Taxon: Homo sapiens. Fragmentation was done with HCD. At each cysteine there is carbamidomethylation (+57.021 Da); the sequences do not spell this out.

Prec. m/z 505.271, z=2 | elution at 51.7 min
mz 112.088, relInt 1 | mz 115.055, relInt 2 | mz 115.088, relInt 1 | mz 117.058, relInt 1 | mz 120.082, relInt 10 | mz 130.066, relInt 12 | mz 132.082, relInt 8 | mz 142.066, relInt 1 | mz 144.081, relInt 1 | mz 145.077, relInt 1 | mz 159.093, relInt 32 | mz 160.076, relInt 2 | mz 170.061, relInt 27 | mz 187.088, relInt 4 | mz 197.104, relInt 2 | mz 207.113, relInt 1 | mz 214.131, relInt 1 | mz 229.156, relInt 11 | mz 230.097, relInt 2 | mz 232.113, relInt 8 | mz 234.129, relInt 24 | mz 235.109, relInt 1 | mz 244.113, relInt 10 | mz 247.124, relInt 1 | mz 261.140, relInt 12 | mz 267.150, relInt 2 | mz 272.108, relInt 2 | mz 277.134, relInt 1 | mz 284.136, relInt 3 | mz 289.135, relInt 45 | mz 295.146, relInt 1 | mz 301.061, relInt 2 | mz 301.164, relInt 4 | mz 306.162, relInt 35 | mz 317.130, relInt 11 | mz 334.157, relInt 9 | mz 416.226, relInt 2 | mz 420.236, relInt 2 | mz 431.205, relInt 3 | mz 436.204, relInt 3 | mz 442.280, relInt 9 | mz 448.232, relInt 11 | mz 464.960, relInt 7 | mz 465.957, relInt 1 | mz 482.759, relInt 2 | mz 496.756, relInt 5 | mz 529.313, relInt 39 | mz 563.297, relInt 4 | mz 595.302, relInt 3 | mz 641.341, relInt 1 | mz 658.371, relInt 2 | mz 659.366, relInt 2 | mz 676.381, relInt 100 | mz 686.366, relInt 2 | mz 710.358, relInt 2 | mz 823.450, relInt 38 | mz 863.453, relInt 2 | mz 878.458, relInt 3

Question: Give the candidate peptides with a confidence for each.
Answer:
1. WFFSGRPL, 99%

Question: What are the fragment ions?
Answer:
- y6, 676.381
- y5, 529.313
- y7, 823.450
- a2, 306.162
- W immonium, 159.093
- y2, 229.156
- internal FSGR, 448.232
- F immonium, 120.082
- y4, 442.280
- b2, 334.157
- p-NH3 2+, 496.756
- internal SGR, 301.164
- b7-NH3 2+, 431.205
- y6-H2O, 658.371
- internal FF-CO, 267.150
- R-NH3 immonium, 112.088
- internal FF, 295.146
- internal GR, 214.131
- internal FS-CO, 207.113
- internal FS, 235.109

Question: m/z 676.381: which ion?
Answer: m/z 676.381 is assigned as y6, that is, the last 6 residues (FSGRPL), charge 1+.

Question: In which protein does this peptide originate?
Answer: Ubiquitin domain-containing protein 2 (UBTD2, Q8WUN7), residues 194 to 201.

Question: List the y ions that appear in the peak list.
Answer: y2, y4, y5, y6 and y7.